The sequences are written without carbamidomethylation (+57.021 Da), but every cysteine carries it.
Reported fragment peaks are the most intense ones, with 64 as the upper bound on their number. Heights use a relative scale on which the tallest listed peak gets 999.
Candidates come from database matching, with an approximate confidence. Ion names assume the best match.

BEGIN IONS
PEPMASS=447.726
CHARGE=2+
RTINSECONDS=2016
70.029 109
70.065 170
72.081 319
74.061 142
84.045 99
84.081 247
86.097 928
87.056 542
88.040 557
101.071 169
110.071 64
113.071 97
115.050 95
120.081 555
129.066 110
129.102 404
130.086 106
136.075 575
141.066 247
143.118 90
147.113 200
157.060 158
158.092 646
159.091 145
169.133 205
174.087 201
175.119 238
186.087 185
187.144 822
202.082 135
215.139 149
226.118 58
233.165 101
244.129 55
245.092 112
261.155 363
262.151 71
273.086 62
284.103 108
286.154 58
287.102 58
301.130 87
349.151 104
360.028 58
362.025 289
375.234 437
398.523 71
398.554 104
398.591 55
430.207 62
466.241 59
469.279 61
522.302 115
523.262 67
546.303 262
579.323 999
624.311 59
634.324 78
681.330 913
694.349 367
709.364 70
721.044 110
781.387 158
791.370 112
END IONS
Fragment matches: 72.081 immonium V | 84.081 immonium K-NH3 | 87.056 a1 | 129.102 y1-H2O | 130.086 y1-NH3 | 136.075 immonium Y | 147.113 y1 | 158.092 a2 | 159.091 immonium W | 186.087 b2 | 244.129 y2-NH3 | 261.155 y2 | 349.151 b3 | 430.207 b4-H2O | 546.303 y4 | 709.364 y5
Candidates: {"NAYVWNK": "95%"}
Elemental formula: C42H59N11O11
Calculated monoisotopic mass: 893.4396 Da
Share of listed intensity explained: 30%
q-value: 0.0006
Source protein: Actin-related protein 2/3 complex subunit (A0A5K4F1Q8)
Location: 79-85
Taxon: Schistosoma mansoni
Measured neutral mass: 893.437 Da
Apparently also in the isolation window: NSDGFLSR, charge 2, m/z 448.22; its peaks: 175.119 y1 | 202.082 b2 | 262.151 y2 | 375.234 y3 | 522.302 y4 | 579.323 y5 | 694.349 y6 | 781.387 y7

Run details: Organism(s): Schistosoma mansoni. The protease here was trypsin. Instrument used: Q Exactive HF.